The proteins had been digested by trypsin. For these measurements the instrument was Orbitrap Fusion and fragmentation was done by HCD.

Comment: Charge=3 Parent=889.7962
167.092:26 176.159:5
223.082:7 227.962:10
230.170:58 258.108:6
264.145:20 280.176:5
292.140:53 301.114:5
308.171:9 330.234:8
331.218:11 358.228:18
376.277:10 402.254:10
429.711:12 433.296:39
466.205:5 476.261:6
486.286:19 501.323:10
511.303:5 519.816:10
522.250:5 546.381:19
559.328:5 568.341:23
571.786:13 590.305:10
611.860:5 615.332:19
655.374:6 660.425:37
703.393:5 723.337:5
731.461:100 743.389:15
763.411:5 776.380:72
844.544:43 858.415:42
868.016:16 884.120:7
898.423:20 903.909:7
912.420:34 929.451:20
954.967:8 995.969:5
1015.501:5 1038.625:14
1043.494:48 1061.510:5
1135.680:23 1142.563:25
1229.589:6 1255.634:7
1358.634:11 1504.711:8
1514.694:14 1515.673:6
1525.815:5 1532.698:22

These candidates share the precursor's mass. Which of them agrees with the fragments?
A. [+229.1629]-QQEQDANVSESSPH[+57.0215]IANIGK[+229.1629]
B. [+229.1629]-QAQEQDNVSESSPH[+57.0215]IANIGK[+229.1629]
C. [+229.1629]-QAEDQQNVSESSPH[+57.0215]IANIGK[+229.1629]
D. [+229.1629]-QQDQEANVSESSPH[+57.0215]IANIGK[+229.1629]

A = [+229.1629]-QQEQDANVSESSPH[+57.0215]IANIGK[+229.1629]. Looking at matched b and y ions, we get 27 for A, 23 for B, 23 for C and 25 for D.

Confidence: good
Explained peaks: intact tag = 230.17, int. QE = 258.11, int. PH[+57.0215]-CO = 264.15, int. H[+57.0215]I-CO = 280.18, int. PH[+57.0215] = 292.14, int. DAN = 301.11, int. H[+57.0215]I = 308.17, a1 = 330.23, b1 = 358.23, y1 = 376.28, y2 = 433.30, int. SSPH[+57.0215] = 466.21, int. PH[+57.0215]IA = 476.26, b2 = 486.29, y7-NH3^2+ = 511.30, y7^2+ = 519.82, y3 = 546.38, y8^2+ = 568.34, int. PH[+57.0215]IAN = 590.31, y9^2+ = 611.86, b3 = 615.33, y10^2+ = 655.37, y4 = 660.43, y5 = 731.46, b4 = 743.39, y12^2+ = 763.41, y6 = 844.54, b5 = 858.42, p-NH3^3+ = 884.12, b14-NH3^2+ = 903.91, b14^2+ = 912.42, b6 = 929.45, b16-NH3^2+ = 995.97, a7 = 1015.50, y7 = 1038.63, b7 = 1043.49, b17^2+ = 1061.51, y8 = 1135.68, b8 = 1142.56, b9 = 1229.59, b10 = 1358.63, a12 = 1504.71, b12-H2O = 1514.69, b12-NH3 = 1515.67, y12 = 1525.82, b12 = 1532.70